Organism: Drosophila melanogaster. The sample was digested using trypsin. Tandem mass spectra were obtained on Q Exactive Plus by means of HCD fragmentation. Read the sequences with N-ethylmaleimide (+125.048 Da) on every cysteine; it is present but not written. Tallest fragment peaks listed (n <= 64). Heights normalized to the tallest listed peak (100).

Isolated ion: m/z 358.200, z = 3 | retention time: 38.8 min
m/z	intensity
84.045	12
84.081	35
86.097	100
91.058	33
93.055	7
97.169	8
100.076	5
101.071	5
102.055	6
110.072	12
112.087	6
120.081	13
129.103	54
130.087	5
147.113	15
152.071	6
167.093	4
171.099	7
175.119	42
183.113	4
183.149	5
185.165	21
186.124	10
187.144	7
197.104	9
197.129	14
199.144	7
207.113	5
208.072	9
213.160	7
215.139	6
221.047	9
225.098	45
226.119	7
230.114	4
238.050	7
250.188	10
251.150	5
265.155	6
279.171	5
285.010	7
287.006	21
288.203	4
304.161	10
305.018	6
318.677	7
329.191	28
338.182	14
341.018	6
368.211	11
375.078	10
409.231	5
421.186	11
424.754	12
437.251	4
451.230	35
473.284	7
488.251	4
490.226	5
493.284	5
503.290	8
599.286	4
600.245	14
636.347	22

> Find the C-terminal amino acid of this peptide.
Arginine, i.e. R.

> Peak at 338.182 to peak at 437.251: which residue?
Measured gap 99.069 versus residue mass 99.068: a match to valine (V).

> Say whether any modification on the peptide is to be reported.
None.

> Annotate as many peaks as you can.
175.119 = y1+ +R; 304.161 = y2+ +E; 451.230 = y3+ +F; 226.119 = y3++; 636.347 = y5+ +GK; 318.677 = y5++; 368.211 = y6++ +V; 424.754 = y7++ +L; 493.284 = y8++ +H; 329.191 = y8+++; 225.098 = b2+ +SH; 338.182 = b3+ +L; 437.251 = b4+ +V; 197.104 = a2+; 185.165 = internal LV-CO; 186.124 = internal GK; 213.160 = internal LV; 251.150 = internal HL; 84.045 = imm. E-H2O; 84.081 = imm. K-NH3; 86.097 = imm. L/I; 102.055 = imm. E; 110.072 = imm. H; 112.087 = imm. R-NH3; 120.081 = imm. F

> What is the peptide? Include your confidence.
SHLVGKFER 99%